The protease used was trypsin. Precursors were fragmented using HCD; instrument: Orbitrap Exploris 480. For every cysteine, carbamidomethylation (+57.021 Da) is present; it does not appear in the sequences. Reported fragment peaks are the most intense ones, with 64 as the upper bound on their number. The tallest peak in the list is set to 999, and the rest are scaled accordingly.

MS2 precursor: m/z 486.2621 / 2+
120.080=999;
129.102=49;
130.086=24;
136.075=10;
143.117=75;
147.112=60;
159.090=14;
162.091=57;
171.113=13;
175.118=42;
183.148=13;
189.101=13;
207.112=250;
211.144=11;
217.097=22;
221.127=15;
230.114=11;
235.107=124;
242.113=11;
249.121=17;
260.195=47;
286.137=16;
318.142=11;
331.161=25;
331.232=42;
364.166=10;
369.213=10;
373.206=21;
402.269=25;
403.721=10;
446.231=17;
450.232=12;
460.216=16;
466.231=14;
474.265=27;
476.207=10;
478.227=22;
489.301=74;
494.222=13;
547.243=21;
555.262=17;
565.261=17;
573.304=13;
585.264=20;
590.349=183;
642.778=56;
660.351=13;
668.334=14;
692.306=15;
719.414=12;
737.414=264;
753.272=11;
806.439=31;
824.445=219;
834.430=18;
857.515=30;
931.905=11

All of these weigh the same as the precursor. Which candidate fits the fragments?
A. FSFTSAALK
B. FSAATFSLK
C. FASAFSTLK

Candidate A, FSFTSAALK. The matched b and y ions number 10 for A, 7 for B and 3 for C.

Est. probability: 99%
Interpreted peaks:
147.112 y1
260.195 y2
331.232 y3
402.269 y4
489.301 y5
590.349 y6
737.414 y7
369.213 y7²⁺
824.445 y8
235.107 b2
129.102 y1-H2O
130.086 y1-NH3
806.439 y8-H2O
403.721 y8-H2O²⁺
217.097 b2-H2O
364.166 b3-H2O
207.112 a2
221.127 internal FT-CO
230.114 internal SAA
249.121 internal FT
331.161 internal TSAA
120.080 imm F